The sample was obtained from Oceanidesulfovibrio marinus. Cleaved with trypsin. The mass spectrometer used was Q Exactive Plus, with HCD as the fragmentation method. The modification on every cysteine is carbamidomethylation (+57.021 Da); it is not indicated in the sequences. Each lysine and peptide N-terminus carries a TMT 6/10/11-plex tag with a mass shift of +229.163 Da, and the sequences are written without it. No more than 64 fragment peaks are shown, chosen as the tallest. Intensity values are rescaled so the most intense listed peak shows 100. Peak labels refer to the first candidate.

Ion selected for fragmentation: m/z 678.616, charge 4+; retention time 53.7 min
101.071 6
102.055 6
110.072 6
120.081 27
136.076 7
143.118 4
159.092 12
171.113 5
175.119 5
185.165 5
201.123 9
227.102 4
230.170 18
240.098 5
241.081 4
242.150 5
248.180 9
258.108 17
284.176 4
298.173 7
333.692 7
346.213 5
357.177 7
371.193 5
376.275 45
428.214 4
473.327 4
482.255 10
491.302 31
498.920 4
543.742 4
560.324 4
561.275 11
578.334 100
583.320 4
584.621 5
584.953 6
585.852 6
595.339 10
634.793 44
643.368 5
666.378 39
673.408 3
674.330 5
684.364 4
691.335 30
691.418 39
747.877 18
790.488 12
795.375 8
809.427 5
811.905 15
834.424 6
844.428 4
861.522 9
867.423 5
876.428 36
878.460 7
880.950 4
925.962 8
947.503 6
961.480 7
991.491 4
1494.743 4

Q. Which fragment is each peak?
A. 376.28 [y1 +K], 491.30 [y2 +D], 578.33 [y3 +S], 691.42 [y4 +L], 346.21 [y4++], 790.49 [y5 +V], 861.52 [y6 +A], 482.26 [b2 +HD], 595.34 [b3 +L], 298.17 [b3++], 666.38 [b4 +A], 333.69 [b4++], 878.46 [b6 +PD], 561.28 [b8++ +EN], 634.79 [b9++ +M(ox)], 691.34 [b10++ +L], 1494.74 [b11 +L], 747.88 [b11++], 811.91 [b12++ +Q], 876.43 [b13++ +E], 925.96 [b14++ +V], 961.48 [b15++ +A], 560.32 [y3-H2O], 673.41 [y4-H2O], 867.42 [b13-H2O++], 143.12 [int(VA-CO)], 171.11 [int(VA)], 201.12 [int(LS)], 240.10 [int(QE-H2O)], 242.15 [int(LQ)], 258.11 [int(QE)], 357.18 [int(QEV)], 371.19 [int(LQE)], 428.21 [int(QEVA)], 101.07 [imm(Q)], 102.06 [imm(E)], 110.07 [imm(H)], 230.17 [tag ion]

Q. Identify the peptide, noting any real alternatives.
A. HDLAPDENM(ox)LLQEVAVLSDK
How sure: 99%
Runners-up: n/a

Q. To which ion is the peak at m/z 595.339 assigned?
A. You are looking at b3 at m/z 595.339, which corresponds to the first 3 residues (HDL), charge 1+.